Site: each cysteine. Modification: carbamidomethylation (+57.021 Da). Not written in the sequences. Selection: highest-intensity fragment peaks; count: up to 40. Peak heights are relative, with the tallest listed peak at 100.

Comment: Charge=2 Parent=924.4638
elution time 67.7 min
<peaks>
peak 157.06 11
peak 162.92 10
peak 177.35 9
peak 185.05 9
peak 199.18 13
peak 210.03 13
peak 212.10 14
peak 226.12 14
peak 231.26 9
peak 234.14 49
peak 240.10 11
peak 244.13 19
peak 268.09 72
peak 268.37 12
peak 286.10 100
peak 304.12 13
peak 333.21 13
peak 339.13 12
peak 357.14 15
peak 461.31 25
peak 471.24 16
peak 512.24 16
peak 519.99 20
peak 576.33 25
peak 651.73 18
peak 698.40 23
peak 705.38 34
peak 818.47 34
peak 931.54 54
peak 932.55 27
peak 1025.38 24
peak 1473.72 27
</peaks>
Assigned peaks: {"185.05": "b2-H2O", "234.14": "y2", "244.13": "DK internal", "286.10": "b3-H2O", "304.12": "b3", "333.21": "y3", "357.14": "b4-H2O", "461.31": "y4", "471.24": "EDLL internal", "576.33": "y5", "705.38": "y6", "818.47": "y7", "931.54": "y8"}
Plausible peptides: {"DSTAGGAEDLLLEDKVSK": 0.90}
Modifications: none
Precursor error: -1.6 ppm
Share of listed intensity explained: 53%
Bond coverage: 8 of 17
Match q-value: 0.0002

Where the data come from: Proteins were cut into peptides with trypsin. The measurements were made on Q Exactive.